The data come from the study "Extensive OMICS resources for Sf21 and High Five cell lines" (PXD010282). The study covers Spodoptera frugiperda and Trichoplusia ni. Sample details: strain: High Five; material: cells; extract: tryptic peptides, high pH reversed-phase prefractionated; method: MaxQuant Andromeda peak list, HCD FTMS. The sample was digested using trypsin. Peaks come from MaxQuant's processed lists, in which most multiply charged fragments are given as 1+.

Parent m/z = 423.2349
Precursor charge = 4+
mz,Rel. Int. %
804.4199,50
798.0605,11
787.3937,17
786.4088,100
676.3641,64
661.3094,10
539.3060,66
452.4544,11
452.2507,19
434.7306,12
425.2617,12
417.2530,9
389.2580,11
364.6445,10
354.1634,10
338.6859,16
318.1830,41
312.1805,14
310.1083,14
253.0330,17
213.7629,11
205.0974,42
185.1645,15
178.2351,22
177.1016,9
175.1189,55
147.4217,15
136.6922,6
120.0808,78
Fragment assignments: 175.1189 (y1 +R), 312.1805 (y2 +H), 425.2617 (y3 +L), 539.3060 (y4 +N), 676.3641 (y5 +H), 338.6859 (y5²⁺), 804.4199 (y6 +Q), 452.2507 (y7²⁺ +V), 205.0974 (b2 +FG), 318.1830 (b3 +L), 417.2530 (b4 +V), 787.3937 (y6-NH3), 177.1016 (a2), 389.2580 (a4), 120.0808 (immonium F)
Putative IDs:
1. FGLVQELVQHNLHR, probability 99%
Formula: C76H120N24O20 | Theoretical neutral mass: 1688.9111 Da | Explained intensity: 66% | Cleavages seen: 10 of 13 | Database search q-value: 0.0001 | Neutral mass: 1688.910 Da | Order not shown by the fragments: F1-G2, Q5-L7